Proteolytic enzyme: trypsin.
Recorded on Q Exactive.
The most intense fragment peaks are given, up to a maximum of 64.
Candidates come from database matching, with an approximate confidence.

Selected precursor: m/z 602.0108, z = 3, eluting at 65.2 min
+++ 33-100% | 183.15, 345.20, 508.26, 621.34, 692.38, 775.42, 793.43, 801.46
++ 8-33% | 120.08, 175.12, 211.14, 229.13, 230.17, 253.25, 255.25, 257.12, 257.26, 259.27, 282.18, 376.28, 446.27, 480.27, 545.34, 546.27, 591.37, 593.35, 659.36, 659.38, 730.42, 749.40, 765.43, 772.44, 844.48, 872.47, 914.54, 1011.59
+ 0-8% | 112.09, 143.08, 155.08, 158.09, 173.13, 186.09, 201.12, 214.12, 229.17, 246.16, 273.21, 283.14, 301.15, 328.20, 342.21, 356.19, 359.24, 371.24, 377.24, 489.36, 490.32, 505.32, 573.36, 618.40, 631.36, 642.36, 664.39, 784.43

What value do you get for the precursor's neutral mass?
1803.011 Da; that is (m/z − 1.00728) times 3.

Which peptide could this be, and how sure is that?
(+229.16)-DYLATPIAANVSLAR, probability 99%

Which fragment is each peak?
- 112.09: immonium R-NH3
- 143.08: int(AA)
- 158.09: y1-NH3
- 173.13: int(SL-CO)
- 175.12: y1
- 183.15: int(PI-CO)
- 186.09: int(AN)
- 201.12: int(SL)
- 211.14: int(PI)
- 214.12: int(NV)
- 229.13: y2-NH3
- 230.17: tag ion
- 246.16: y2
- 257.12: int(AAN)
- 282.18: int(PIA)
- 283.14: int(NVS-H2O)
- 301.15: int(NVS)
- 342.21: y3-NH3
- 345.20: b1
- 356.19: int(AANV)
- 359.24: y3
- 446.27: y4
- 480.27: a2
- 508.26: b2
- 545.34: y5
- 593.35: a3
- 621.34: b3
- 642.36: y6-NH3
- 659.38: y6
- 664.39: a4
- 692.38: b4
- 730.42: y7
- 765.43: a5
- 775.42: b5-H2O
- 784.43: y8-NH3
- 793.43: b5
- 801.46: y8
- 872.47: b6-H2O
- 914.54: y9
- 1011.59: y10

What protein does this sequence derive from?
Ferritin (KIW84_076769, A0A9D4W0Q4, Pisum sativum), residues 68 to 82.

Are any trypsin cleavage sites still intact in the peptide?
Zero.

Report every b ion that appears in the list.
b1, b2, b3, b4 and b5.

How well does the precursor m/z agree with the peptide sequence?
Computed m/z 602.0104, giving +0.7 ppm error.